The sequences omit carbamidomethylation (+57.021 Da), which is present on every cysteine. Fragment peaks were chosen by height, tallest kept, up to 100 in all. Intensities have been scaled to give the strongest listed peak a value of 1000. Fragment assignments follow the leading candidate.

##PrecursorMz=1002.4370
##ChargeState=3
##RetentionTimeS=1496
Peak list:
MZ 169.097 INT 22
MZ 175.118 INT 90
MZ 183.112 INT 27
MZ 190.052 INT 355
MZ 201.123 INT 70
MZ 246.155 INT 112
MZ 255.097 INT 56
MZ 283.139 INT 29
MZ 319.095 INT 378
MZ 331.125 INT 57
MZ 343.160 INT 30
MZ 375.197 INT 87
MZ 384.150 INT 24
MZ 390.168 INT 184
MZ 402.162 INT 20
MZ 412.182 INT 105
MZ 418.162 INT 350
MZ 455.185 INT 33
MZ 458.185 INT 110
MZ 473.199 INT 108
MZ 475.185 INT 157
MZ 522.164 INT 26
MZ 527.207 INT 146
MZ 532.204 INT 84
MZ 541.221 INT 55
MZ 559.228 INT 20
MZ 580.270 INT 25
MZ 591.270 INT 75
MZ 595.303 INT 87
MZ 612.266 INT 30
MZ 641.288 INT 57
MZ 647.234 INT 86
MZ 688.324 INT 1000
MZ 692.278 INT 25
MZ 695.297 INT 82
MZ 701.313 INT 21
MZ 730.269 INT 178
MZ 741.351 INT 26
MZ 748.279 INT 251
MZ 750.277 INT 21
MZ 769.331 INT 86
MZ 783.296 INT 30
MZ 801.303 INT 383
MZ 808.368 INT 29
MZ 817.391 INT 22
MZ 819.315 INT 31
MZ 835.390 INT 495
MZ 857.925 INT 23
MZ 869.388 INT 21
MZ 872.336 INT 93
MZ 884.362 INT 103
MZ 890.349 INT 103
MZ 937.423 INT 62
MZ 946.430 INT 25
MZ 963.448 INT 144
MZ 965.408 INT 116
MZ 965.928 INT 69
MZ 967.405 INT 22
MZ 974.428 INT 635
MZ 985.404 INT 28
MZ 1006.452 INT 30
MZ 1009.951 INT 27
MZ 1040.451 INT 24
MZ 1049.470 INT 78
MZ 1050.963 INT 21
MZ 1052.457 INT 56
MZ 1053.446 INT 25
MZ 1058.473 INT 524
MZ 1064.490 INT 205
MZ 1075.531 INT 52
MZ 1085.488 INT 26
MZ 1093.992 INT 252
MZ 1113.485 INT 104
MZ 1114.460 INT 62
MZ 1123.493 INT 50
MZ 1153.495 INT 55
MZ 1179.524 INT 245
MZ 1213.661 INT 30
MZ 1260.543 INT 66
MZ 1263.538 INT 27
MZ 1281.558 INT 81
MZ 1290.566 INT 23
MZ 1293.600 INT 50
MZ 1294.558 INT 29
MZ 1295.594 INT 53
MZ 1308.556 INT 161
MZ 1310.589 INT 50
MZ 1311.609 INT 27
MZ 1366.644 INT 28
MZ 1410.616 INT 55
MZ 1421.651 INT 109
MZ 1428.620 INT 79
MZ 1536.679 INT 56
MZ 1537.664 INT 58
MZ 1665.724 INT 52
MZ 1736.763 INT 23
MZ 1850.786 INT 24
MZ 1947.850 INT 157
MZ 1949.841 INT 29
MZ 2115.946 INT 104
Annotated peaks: y1 (175.12) | y2 (246.16) | y3 (375.20) | y5 (591.27) | y6 (688.32) | y7 (835.39) | y8 (963.45) | y9 (1064.49) | y10 (1179.52) | y11 (1308.56) | y12 (1421.65) | y13 (1536.68) | y14 (1665.72) | y15 (1736.76) | y17 (1850.79) | y18 (1947.85) | y18^2+ (974.43) | y19^2+ (1009.95) | y20 (2115.95) | y20^2+ (1058.47) | y21^2+ (1093.99) | y26^2+ (1294.56) | b1 (190.05) | b2 (319.10) | b3 (418.16) | b4 (475.19) | b5 (532.20) | b6 (647.23) | b7 (748.28) | b8 (819.32) | b9 (890.35) | y8-NH3 (946.43) | y11-H2O (1290.57) | y20-H2O^2+ (1049.47) | y21-NH3^2+ (1085.49) | b2-CH4SO (255.10) | b7-H2O (730.27) | b8-H2O (801.30) | b9-H2O (872.34) | a3 (390.17) | int. AP (169.10) | int. APGG (283.14) | int. GGDT (331.13) | int. EVGG (343.16) | int. PGGAE (412.18) | int. PGGAED (527.21)
Candidates:
1. [Acetyl]-M[Oxidation]EVGGDTAAPAPGGAEDLEDTQFPSEEAR	99%
Modified residues: acetylation on the N-terminus and oxidation on M1; Elemental formula: C124H189N33O52S; Monoisotopic mass: 3004.2880 Da; Explained intensity: 75%

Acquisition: Organism: Homo sapiens. Conditions of this sample: run type: fraction series; strain: Jurkat; material: cell lysate; extract: ubiquitinated peptides (COFRADIC enrichment); method: Q Exactive. Digestion protease: trypsin. Which fragmentation method? HCD.